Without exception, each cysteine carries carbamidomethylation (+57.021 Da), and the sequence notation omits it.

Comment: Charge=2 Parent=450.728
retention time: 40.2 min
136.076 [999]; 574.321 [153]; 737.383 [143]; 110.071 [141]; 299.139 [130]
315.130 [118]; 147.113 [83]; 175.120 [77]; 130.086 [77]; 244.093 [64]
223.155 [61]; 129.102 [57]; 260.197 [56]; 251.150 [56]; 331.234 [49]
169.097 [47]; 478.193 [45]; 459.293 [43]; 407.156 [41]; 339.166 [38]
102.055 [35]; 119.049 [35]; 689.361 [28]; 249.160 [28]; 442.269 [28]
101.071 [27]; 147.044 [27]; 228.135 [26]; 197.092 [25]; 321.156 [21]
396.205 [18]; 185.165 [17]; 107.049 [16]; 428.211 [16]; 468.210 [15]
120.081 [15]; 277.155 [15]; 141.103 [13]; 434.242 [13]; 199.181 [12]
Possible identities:
1) YYDQALK (confidence 0.99)
Modified residues: none; Share of listed intensity explained: 73%; Backbone bonds with an ion: 6 of 6; Organism: Bombyx mori; Precursor neutral mass: 899.441 Da; Order not fixed by the main ion series: none
Peaks accounted for:
101.071  immonium Q
129.102  y1-18
130.086  y1-17
136.076  immonium Y
147.113  y1
244.093  internal DQ
260.197  y2
299.139  a2
315.130  internal DQA
331.234  y3
407.156  internal YDQ
428.211  internal DQAL
442.269  y4-17
459.293  y4
478.193  internal YDQA
574.321  y5
737.383  y6

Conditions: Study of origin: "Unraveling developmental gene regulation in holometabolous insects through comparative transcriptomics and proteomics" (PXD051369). This sample is of Bombyx mori origin. Sample details: material: whole animal; time: egg, freshly laid (white); stage: egg. The protease used was trypsin. Acquired on Orbitrap Exploris 480 with HCD.